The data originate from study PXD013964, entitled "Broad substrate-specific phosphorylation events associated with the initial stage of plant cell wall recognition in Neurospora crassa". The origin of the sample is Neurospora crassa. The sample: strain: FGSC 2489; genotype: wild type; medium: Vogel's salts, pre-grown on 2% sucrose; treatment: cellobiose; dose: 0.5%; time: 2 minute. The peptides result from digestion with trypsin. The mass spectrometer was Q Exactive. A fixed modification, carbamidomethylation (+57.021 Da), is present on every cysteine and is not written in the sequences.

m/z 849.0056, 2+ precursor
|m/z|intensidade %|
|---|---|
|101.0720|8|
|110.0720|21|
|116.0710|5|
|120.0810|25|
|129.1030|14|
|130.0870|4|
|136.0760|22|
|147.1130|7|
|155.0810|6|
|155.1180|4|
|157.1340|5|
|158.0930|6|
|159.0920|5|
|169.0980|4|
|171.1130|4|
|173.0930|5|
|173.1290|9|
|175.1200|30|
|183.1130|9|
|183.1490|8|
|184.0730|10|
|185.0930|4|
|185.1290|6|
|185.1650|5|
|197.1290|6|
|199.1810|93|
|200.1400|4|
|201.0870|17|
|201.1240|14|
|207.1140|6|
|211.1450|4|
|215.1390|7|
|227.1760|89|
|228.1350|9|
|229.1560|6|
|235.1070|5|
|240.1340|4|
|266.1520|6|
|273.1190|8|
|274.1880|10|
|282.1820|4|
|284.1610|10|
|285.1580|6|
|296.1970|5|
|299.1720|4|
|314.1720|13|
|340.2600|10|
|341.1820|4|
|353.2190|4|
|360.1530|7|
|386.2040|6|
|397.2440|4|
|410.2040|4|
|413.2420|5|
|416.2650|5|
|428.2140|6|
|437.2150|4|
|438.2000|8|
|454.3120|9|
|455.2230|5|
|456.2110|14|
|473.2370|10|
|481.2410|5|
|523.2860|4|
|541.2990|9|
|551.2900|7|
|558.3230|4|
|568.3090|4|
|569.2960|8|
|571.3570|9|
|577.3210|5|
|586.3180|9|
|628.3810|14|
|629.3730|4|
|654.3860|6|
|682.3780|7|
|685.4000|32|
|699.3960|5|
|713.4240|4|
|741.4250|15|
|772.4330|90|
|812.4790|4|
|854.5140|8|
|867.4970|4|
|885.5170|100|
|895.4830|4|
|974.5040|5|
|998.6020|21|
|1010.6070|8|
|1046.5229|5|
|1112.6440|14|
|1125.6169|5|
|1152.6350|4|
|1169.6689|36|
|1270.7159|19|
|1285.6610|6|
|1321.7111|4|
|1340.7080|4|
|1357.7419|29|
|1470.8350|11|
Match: LILSTGNIISGGPSIVR (0.99)
Modifications: none
Monoisotopic mass: 1695.9883 Da
Mass error: +4.9 ppm
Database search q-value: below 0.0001
Peak labels: 155.0810 [int GP]; 158.0930 [y1-NH3]; 173.1290 [int LS-CO]; 175.1200 [y1]; 183.1130 [int LS-H2O]; 185.0930 [int PS]; 199.1810 [a2]; 200.1400 [int NI-CO]; 201.1240 [int LS]; 227.1760 [b2]; 228.1350 [int NI]; 273.1190 [int TGN]; 274.1880 [y2]; 285.1580 [int GNI]; 340.2600 [b3]; 360.1530 [int STGN]; 386.2040 [int TGNI]; 397.2440 [int PSIV]; 571.3570 [y5]; 628.3810 [y6]; 682.3780 [b7-NH3]; 685.4000 [y7]; 772.4330 [y8]; 885.5170 [y9]; 998.6020 [y10]; 1112.6440 [y11]; 1152.6350 [y12-NH3]; 1169.6689 [y12]; 1270.7159 [y13]; 1340.7080 [y14-NH3]; 1357.7419 [y14]; 1470.8350 [y15]